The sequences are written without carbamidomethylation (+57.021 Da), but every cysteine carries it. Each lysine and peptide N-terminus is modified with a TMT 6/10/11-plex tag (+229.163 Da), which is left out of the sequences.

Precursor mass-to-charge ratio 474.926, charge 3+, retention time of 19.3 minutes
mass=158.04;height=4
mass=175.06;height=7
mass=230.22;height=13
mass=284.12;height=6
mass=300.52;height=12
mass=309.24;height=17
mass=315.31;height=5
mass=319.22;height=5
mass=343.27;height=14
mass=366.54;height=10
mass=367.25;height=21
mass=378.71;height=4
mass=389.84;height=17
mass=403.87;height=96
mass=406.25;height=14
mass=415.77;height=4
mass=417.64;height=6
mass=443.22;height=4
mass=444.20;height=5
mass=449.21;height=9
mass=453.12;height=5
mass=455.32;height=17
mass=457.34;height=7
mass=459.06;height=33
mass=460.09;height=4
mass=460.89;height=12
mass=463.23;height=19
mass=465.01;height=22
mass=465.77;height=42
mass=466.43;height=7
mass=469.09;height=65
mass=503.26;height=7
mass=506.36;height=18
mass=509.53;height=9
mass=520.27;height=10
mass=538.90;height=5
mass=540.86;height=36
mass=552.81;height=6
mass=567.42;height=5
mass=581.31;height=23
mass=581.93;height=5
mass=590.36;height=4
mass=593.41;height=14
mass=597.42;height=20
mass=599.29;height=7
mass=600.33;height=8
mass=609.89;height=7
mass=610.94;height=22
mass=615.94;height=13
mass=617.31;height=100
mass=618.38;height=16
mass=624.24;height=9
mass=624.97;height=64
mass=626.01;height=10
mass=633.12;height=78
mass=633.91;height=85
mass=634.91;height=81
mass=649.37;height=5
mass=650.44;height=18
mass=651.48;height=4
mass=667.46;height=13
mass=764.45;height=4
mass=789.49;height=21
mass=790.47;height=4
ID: LYSGRPNSGSR 99%
Modifications: only the fixed ones
Molecular formula: C57[13C]4H100N19[15N]O19
Monoisotopic mass: 1421.7578 Da
Protein match: Smoothelin (SMTN, P53814)
Organism: Homo sapiens
Neutral mass: 1421.756 Da
Fragment matches: 617.31 -> y6, 403.87 -> b5(2+), 469.09 -> p-18(3+), 624.97 -> b10(2+), 540.86 -> y10(2+), 459.06 -> y9(2+), 581.31 -> b9(2+), 789.49 -> b5-17, 650.44 -> b4, 506.36 -> b2, 309.24 -> y6(2+), 618.38 -> y6 13C, 343.27 -> b1, 406.25 -> y4, 593.41 -> b3, 615.94 -> b10-18(2+), 520.27 -> y5, 509.53 -> b7(2+), 600.33 -> y6-17, 599.29 -> y6-18, 503.26 -> y5-17, 175.06 -> y1, 552.81 -> b8(2+), 315.31 -> a1, 319.22 -> y3, 790.47 -> b5-17 13C, 651.48 -> b4 13C, 415.77 -> y8(2+)

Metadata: Sample: Homo sapiens. Experimental condition: fraction: 2. Digestion protease: trypsin. Acquired on Orbitrap Fusion Lumos with CID. Fragment tolerance: 0.5 m/z.